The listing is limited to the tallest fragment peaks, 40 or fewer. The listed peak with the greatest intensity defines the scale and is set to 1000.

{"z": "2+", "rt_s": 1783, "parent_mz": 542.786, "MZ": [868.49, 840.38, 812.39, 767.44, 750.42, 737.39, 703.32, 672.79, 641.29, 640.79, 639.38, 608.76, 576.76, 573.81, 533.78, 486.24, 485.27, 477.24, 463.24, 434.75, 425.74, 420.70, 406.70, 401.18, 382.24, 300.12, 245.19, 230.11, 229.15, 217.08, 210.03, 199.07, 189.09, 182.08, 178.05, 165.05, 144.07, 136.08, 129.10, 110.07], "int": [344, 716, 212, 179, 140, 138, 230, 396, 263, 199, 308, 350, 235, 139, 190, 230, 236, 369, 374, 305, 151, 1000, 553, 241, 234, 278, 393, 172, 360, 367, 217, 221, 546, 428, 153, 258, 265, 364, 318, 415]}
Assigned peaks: [(245.19, "y_2+ +LL"), (382.24, "y_3+ +H"), (639.38, "y_5+ +KE"), (767.44, "y_6+ +Q"), (868.49, "y_7+ +T"), (434.75, "y_7++"), (485.27, "y_8++ +T"), (217.08, "b_2+ +DT"), (703.32, "b_6+"), (840.38, "b_7+ +H"), (420.70, "b_7++"), (477.24, "b_8++ +L"), (750.42, "y_6-NH3+"), (425.74, "y_7-H2O++"), (199.07, "b_2-H2O+"), (300.12, "b_3-H2O+"), (189.09, "a_2+"), (812.39, "a_7+"), (533.78, "prec-H2O++"), (230.11, "internal TQ"), (110.07, "immonium H")]
First choice: DTTQKEHLL (confidence 99%)
Mods: none; Intensity explained: 56%; Backbone bonds with an ion: 7 of 8; Protein match: WD repeat-containing protein 1 (WDR1, O75083); Organism: Homo sapiens; Stretches of unproven order: K5-E6

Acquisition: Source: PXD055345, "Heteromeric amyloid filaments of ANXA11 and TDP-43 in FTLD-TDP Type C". The sample comes from Homo sapiens. The sample: material: prefrontal cortex, sarkosyl-insoluble filament extract; clinical group: FTLD-TDP type C; extract: sarkosyl-insoluble, chymotrypsin digest; fraction: 1. Protein digestion was performed with chymotrypsin. Acquisition details: instrument Q Exactive Plus, fragmentation HCD.